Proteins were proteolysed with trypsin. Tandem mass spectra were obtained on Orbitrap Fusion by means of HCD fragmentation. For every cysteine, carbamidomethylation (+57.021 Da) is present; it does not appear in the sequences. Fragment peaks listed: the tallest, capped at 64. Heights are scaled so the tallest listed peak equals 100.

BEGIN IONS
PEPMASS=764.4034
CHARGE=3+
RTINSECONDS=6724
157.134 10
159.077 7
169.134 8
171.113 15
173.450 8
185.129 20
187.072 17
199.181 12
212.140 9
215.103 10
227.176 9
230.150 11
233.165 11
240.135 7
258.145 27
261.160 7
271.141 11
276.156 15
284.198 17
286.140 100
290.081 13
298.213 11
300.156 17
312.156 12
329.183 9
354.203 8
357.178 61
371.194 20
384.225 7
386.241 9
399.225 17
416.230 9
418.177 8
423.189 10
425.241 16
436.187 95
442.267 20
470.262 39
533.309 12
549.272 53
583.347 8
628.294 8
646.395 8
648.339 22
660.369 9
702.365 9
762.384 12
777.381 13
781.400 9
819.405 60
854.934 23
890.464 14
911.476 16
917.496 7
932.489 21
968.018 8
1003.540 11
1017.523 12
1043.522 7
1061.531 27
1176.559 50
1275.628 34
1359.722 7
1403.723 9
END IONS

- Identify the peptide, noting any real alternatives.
    ADVALIFGTKVDELGNVICEK (99%)

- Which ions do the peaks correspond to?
  276.156 (y2) | 436.187 (y3) | 549.272 (y4) | 648.339 (y5) | 762.384 (y6) | 819.405 (y7) | 932.489 (y8) | 1061.531 (y9) | 1176.559 (y10) | 1275.628 (y11) | 1403.723 (y12) | 702.365 (y12^2+) | 781.400 (y14^2+) | 854.934 (y15^2+) | 911.476 (y16^2+) | 968.018 (y17^2+) | 1003.540 (y18^2+) | 187.072 (b2) | 286.140 (b3) | 357.178 (b4) | 470.262 (b5) | 583.347 (b6) | 1359.722 (b13) | 418.177 (y3-H2O) | 1043.522 (y9-H2O) | 159.077 (a2) | 258.145 (a3) | 329.183 (a4) | 442.267 (a5) | 157.134 (int AL-CO) | 171.113 (int VA) | 185.129 (int AL) | 199.181 (int LI-CO) | 212.140 (int TK-H2O) | 215.103 (int DV) | 227.176 (int LI) | 230.150 (int TK) | 233.165 (int IF-CO) | 261.160 (int IF) | 271.141 (int GNV) | 284.198 (int VAL) | 290.081 (int CE) | 298.213 (int ALI) | 300.156 (int ELG) | 384.225 (int LGNV) | 386.241 (int GTKV) | 399.225 (int DVAL)

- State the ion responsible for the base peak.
  The peak at m/z 286.140 comes from b3, that is, the first 3 residues (ADV), charge 1+.

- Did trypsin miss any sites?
  Count: 1. Location: after K10.

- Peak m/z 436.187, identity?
  Ion y3 is the peak at m/z 436.187: the last 3 residues (CEK), charge 1+.

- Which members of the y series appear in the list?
  y2, y3, y4, y5, y6, y7, y8, y9, y10, y11, y12, y14, y15, y16, y17 and y18.